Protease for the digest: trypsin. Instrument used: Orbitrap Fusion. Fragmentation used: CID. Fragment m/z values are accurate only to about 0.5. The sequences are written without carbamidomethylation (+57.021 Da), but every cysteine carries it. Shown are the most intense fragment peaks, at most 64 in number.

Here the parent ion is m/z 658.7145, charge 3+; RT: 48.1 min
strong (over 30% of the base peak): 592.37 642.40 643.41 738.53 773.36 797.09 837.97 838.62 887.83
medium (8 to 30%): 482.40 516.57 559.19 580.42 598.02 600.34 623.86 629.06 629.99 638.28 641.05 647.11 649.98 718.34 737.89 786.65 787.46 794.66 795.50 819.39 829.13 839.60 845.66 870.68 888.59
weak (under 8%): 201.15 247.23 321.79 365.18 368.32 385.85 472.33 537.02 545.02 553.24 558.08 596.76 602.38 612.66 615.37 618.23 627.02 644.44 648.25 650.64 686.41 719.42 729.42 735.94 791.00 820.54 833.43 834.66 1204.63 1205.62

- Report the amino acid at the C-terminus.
  Arginine (R)

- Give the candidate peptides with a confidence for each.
  SLVSLFAGKETAKPVAAER (99%)

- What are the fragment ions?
  b2 = 201.15 | y6^2 = 321.79 | y7^2 = 385.85 | b10^2 = 516.57 | y16^3 = 559.19 | y17^3 = 592.37 | y11^2 = 600.34 | y12^2 = 629.06 | y6 = 642.40 | y6 iso1 = 643.41 | b6 = 647.11 | b6 iso1 = 648.25 | b7 = 718.34 | b7 iso1 = 719.42 | y14^2 = 737.89 | y15^2 = 794.66 | y16-H2O^2 = 829.13 | y16^2 = 837.97 | y17^2 = 887.83 | b12 = 1204.63 | b12 iso1 = 1205.62

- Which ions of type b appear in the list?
  b2, b6, b7, b10 and b12.

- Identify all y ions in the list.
  y6, y7, y11, y12, y14, y15, y16 and y17.